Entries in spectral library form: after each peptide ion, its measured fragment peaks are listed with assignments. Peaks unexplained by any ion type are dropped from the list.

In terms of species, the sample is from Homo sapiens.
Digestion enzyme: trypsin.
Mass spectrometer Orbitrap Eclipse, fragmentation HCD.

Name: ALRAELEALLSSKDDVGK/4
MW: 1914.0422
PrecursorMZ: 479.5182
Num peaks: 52
129.102 21 y1-H2O
130.086 6 y1-NH3
147.112 10 y1
157.133 34 a2
171.119 5 b3++
173.093 5 int. AE-CO
173.130 6 int. LS-CO
185.129 14 b2
186.125 5 y2-H2O
199.181 13 int. LL-CO
201.086 13 int. AE
201.124 12 int. LS
204.134 22 y2
216.138 5 int. SK
227.175 5 int. LL
243.135 10 int. EL
271.159 6 b5++
303.203 22 y3
341.233 12 b3
357.190 6 int. RAE
374.696 8 y7++
392.230 8 b7++
409.216 5 y8-H2O++
412.269 6 b4
418.216 47 y8++
465.751 4 y9-H2O++
466.248 6 y9-NH3++
470.274 10 int. LRAE
474.757 44 y9++
513.318 26 a5
531.301 21 y10++
541.313 100 b5
566.819 30 y11++
577.657 7 y16+++
615.339 4 y17+++
615.673 5 y17+++ M+1
622.331 15 y12-H2O++
631.343 19 y12++
654.398 51 b6
661.360 10 y6
687.879 5 y13++
748.387 19 y7
765.437 7 b7-H2O
783.442 36 b7
817.417 6 y8-H2O
818.402 4 y8-NH3
826.480 6 a8
835.419 56 y8
837.450 8 b8-NH3
854.481 25 b8
948.508 28 y9
967.566 9 b9
Estimated confidence: secure, 99%

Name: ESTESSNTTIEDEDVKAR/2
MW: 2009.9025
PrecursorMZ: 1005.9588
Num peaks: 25
175.118 41 y1
199.071 25 b2-H2O
213.087 15 int. TE-H2O
217.084 14 b2
231.098 17 int. TE
246.155 19 y2
300.118 39 b3-H2O
318.128 26 b3
374.251 30 y3
429.161 17 b4-H2O
473.321 69 y4
588.343 23 y5
717.390 60 y6
832.414 47 y7
897.924 10 y16++
961.458 100 y8
996.954 30 p-H2O++
1074.533 74 y9
1175.587 90 y10
1276.629 45 y11
1373.644 16 y12-NH3
1390.680 39 y12
1477.709 48 y13
1547.722 15 y14-NH3
1564.731 53 y14
Estimated confidence: secure, 99%

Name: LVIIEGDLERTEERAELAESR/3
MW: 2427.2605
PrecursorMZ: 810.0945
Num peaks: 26
158.091 9 y1-NH3
175.119 34 y1
185.165 73 a2
213.160 72 b2
262.152 100 y2
326.245 18 b3
373.186 7 y3-H2O
466.253 14 y8++
530.778 45 y9++
575.316 17 y5
714.853 9 y12-H2O++
715.368 12 y12-NH3++
723.875 12 y12++
775.387 16 y7
804.081 14 p-H2O+++
836.422 14 y14-NH3++
844.933 15 y14++
922.440 25 y16-NH3++
986.959 21 y17-NH3++
1043.507 30 y9-NH3
1052.016 14 y18++
1060.520 14 y9
1084.061 57 b19++
1084.569 85 b19++ M+1
1100.052 33 y19-NH3++
1368.750 18 b12
Estimated confidence: secure, 99%